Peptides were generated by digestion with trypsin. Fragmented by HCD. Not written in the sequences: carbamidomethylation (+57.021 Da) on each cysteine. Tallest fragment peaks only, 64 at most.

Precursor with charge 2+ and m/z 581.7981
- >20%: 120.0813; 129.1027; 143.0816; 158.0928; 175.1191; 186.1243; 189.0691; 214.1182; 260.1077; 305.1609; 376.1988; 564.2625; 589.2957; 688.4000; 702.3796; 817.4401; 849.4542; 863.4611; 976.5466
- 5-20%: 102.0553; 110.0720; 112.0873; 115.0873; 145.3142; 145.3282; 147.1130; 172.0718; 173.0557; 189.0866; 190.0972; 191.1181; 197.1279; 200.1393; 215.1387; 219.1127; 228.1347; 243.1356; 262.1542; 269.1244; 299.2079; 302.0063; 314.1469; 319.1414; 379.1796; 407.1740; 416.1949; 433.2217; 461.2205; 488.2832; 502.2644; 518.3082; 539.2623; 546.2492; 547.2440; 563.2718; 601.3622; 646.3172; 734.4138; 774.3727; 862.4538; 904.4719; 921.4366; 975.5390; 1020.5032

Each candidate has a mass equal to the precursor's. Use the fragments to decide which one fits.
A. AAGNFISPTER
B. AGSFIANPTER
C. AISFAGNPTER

Selected: A, AAGNFISPTER. The matched b and y ions number 9 for A, 2 for B and 2 for C.

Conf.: secure, 99%
Peak assignments:
m/z 102.06: immonium E
m/z 112.09: immonium R-NH3
m/z 115.09: a2
m/z 120.08: immonium F
m/z 143.08: b2
m/z 158.09: y1-NH3
m/z 175.12: y1
m/z 314.15: b4
m/z 319.14: int. GNF
m/z 433.22: a5
m/z 461.22: b5
m/z 502.26: y4
m/z 589.30: y5
m/z 702.38: y6
m/z 849.45: y7
m/z 1020.50: y9